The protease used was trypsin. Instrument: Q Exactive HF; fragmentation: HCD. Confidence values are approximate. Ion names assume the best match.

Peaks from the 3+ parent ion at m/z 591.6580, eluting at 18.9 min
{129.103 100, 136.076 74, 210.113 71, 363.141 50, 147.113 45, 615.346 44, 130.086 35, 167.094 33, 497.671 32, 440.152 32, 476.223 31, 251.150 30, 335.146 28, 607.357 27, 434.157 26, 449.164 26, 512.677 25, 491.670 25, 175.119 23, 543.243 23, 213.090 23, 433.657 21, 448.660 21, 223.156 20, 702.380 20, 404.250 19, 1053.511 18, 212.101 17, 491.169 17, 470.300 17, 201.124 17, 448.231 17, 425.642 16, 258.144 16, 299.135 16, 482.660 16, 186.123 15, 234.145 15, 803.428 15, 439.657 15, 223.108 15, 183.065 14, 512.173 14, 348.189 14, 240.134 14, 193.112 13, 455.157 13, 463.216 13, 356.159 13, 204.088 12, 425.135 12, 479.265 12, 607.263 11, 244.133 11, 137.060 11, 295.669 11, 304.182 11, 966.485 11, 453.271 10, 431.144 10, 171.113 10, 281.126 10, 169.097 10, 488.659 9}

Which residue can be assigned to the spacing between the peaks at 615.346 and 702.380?
Gap of 87.034 observed, consistent with residue mass 87.032 for serine (S).

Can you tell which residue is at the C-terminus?
The residue is lysine (K).

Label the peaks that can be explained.
147.113	y1 +K
404.250	y4 +SGI
615.346	y6 +PN
702.380	y7 +S
803.428	y8 +T
966.485	y9 +Y
1053.511	y10 +S
258.144	b2 +KE
470.300	b4 +VI
607.357	b5 +H
304.182	b5++
129.103	y1-H2O
130.086	y1-NH3
240.134	b2-H2O
453.271	b4-NH3
295.669	b5-NH3++
281.126	int. SPN-H2O
299.135	int. SPN
356.159	int. PNSG
479.265	int. EVIH
136.076	imm(Y)

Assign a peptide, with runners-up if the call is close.
KEVIHLSYTSPNSGIK
Probability: 99%
Other possibilities: none

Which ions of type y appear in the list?
y1, y4, y6, y7, y8, y9 and y10.